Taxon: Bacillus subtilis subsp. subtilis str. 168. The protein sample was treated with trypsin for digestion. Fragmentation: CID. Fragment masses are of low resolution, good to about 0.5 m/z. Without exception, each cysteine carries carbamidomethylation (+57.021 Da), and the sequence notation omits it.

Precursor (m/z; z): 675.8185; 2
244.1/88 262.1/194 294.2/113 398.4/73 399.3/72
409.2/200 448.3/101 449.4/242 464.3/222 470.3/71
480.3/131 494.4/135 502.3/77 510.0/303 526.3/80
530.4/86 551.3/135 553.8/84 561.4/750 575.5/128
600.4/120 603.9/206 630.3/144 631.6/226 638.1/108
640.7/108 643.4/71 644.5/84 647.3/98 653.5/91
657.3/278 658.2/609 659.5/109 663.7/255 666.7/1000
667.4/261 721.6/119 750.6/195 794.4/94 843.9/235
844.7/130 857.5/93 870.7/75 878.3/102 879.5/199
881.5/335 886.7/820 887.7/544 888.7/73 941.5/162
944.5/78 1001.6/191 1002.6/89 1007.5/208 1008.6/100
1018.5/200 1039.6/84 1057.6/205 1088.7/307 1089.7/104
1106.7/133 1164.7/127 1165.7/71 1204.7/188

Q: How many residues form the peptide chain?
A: 12 residues.

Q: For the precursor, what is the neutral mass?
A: The neutral mass is 1349.622 Da, from (m/z − 1.00728) × 2.

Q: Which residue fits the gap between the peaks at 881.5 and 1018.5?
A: It works out to 137.0, which fits histidine (H) (residue mass 137.1).

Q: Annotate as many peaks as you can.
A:
294.2 y2 +FK
494.4 y4 +SL
721.6 y6 +NL
881.5 y7 +C
1018.5 y8 +H
510.0 y8++
575.5 y9++ +M
603.9 y10++ +G
470.3 b5
630.3 b6 +C
857.5 b8 +NL
944.5 b9 +S
1057.6 b10 +L
1204.7 b11 +F
1001.6 y8-NH3
1039.6 b10-H2O
666.7 precursor-H2O++
1002.6 y8-NH3 M+1

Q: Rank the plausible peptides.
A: GSGMHCNLSLFK [very high, 99%]

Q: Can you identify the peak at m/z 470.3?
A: Identity of m/z 470.3: b5 - the first 5 residues (GSGMH), charge 1+.

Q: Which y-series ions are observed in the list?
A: y2, y4, y6, y7, y8, y9 and y10.

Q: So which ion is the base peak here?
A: That peak, m/z 666.7, is precursor-H2O++: the whole peptide after loss of water.

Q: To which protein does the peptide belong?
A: Glutamine synthetase (glnA, P12425), residues 241 to 252.